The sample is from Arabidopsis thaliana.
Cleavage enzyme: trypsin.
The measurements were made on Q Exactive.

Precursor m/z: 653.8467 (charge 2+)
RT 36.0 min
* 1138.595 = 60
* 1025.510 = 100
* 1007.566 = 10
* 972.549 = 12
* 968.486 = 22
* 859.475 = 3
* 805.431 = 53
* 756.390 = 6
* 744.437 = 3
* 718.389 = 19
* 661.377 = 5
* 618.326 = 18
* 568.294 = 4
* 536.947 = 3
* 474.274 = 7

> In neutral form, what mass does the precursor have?
Applying (m/z − 1.00728) × 2 yields 1305.679 Da.

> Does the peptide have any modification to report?
No reportable modification.

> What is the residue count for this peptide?
12 amino acid residues.

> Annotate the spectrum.
y5 661.377; y6 +G 718.389; y7 +S 805.431; y8 +Y 968.486; y9 +G 1025.510; y10 +L 1138.595; y11^2 +P 618.326

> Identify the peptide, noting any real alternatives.
APLGYSGPFELR (99%)